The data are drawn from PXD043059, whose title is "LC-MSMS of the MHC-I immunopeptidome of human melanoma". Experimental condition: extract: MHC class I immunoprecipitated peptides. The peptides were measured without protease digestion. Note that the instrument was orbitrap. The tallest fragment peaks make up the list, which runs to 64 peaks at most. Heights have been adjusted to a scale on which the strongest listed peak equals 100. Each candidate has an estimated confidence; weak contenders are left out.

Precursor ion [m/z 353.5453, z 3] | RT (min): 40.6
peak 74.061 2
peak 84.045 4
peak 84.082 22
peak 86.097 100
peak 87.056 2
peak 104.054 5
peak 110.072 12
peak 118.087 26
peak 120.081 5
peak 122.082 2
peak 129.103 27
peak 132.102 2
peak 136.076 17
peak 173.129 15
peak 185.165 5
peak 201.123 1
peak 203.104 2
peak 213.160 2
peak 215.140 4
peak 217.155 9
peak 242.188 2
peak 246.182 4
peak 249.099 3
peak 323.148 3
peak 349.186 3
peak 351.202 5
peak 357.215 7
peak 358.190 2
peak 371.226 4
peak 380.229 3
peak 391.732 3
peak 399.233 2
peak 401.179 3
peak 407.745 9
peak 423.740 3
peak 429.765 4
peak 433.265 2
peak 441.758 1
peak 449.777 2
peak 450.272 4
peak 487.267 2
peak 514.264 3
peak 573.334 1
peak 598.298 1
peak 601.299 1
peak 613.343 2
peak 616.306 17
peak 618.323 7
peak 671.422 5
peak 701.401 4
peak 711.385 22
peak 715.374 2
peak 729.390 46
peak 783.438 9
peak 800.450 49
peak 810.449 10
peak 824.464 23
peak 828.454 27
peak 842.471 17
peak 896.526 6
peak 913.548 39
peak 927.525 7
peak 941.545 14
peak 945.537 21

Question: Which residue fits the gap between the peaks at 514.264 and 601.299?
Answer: The match is serine (S): gap 87.035, residue mass 87.032.

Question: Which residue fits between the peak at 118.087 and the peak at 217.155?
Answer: That is a gap of 99.068, so it matches valine (V) (residue mass 99.068).

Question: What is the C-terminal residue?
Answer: V, valine.

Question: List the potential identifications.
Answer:
1. LERDSKIVV, probability 0.99

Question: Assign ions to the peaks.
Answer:
  86.097 Imm-L/I
  729.390 b6+
  913.548 a8+
  118.087 y1+
  824.464 b7-H2O+
  84.082 Imm-K-NH3
  711.385 b6-H2O+
  945.537 y8+
  842.471 b7+
  941.545 b8+
  217.155 y2+
  927.525 y8-H2O+
  185.165 internal IV-CO
  84.045 Imm-E-H2O
  215.140 a2+
  701.401 a6+
  401.179 internal ERD
  514.264 b4+
  213.160 internal IV
  399.233 b3+
  487.267 internal RDSK
  242.188 internal KI
  601.299 b5+

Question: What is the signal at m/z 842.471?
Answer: The ion b7+ accounts for m/z 842.471: the first 7 residues (LERDSKI), charge 1+.